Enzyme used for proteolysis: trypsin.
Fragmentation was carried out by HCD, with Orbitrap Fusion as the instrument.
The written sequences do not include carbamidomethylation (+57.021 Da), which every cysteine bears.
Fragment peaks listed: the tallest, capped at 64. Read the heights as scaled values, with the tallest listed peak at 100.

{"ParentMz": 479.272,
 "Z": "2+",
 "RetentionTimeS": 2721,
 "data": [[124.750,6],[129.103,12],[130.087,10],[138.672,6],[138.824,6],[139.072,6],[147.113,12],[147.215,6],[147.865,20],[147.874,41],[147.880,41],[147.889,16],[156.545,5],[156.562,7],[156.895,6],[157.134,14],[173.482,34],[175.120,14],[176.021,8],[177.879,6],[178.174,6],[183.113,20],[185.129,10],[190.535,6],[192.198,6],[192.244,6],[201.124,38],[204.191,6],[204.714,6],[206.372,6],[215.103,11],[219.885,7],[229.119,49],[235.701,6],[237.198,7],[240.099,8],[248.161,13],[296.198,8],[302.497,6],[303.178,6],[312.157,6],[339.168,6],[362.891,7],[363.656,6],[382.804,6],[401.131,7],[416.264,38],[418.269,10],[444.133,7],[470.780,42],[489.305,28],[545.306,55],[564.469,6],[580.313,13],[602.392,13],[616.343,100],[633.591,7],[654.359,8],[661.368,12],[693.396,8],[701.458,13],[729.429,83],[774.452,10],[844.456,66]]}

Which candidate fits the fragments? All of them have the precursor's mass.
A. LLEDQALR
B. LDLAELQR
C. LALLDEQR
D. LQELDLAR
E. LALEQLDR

B

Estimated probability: 0.99
Explained peaks:
| m/z | ion |
|---|---|
| 175.120 | y1 |
| 303.178 | y2 |
| 416.264 | y3 |
| 545.306 | y4 |
| 616.343 | y5 |
| 729.429 | y6 |
| 844.456 | y7 |
| 229.119 | b2 |
| 201.124 | a2 |
| 157.134 | internal LA-CO |
| 185.129 | internal LA |